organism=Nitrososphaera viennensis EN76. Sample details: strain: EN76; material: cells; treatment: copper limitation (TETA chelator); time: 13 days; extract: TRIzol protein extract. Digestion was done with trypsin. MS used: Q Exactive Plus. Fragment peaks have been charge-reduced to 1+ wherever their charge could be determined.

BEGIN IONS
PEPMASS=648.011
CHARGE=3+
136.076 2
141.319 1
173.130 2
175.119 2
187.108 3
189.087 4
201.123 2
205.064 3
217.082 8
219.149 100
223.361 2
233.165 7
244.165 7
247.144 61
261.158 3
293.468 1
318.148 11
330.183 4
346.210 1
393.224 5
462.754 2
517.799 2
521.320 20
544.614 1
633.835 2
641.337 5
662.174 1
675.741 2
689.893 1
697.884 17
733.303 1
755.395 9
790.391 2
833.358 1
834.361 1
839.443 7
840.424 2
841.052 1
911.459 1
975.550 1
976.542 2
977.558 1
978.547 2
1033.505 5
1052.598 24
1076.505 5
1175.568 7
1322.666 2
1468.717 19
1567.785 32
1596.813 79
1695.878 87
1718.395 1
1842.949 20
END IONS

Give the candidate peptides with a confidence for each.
{"VFVSDINDFRLDFARK": "99%"}

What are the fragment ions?
m/z 219.149: a2
m/z 1695.878: y14
m/z 1596.813: y13
m/z 247.144: b2
m/z 1052.598: y8
m/z 1842.949: y15
m/z 521.320: y4
m/z 697.884: y11++
m/z 755.395: y12++
m/z 839.443: y14-H2O++
m/z 641.337: y10++
m/z 187.108: int VS
m/z 790.391: y13-NH3++
m/z 517.799: y8-H2O++
m/z 346.210: b3

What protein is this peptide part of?
Putative NAD-dependent alcohol dehydrogenase (NVIE_008530, A0A060HHN2), residues 191 to 206.

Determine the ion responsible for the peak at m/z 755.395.
The m/z 755.395 peak is y12++, meaning the last 12 residues (DINDFRLDFARK), charge 2+.